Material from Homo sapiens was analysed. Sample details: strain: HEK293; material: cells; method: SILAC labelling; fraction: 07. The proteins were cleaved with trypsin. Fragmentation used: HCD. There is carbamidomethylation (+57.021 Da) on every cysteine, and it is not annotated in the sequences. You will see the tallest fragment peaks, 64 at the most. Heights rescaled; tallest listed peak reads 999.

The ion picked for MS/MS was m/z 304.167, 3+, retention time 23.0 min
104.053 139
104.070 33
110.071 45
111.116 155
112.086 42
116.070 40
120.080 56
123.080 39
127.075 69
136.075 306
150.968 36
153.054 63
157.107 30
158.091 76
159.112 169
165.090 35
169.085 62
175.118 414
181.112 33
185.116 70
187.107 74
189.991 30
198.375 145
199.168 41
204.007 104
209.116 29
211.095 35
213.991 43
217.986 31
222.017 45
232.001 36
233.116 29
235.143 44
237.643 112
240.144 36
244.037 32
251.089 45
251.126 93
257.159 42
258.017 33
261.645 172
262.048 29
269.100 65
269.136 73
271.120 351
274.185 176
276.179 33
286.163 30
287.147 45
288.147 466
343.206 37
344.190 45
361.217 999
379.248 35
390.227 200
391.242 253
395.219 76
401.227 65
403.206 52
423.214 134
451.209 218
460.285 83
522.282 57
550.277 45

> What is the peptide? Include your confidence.
MRYVSVR
Est. probability: 0.99

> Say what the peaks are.
- 104.053: imm M
- 112.086: imm R-NH3
- 136.075: imm Y
- 157.107: y1-H2O
- 158.091: y1-NH3
- 159.112: int(VS-CO)
- 175.118: y1
- 181.112: y3^2
- 187.107: int(VS)
- 257.159: y2-NH3
- 271.120: b2-NH3
- 274.185: y2
- 288.147: b2
- 343.206: y3-H2O
- 344.190: y3-NH3
- 361.217: y3
- 390.227: y6^2
- 423.214: a3
- 451.209: b3
- 460.285: y4
- 522.282: a4
- 550.277: b4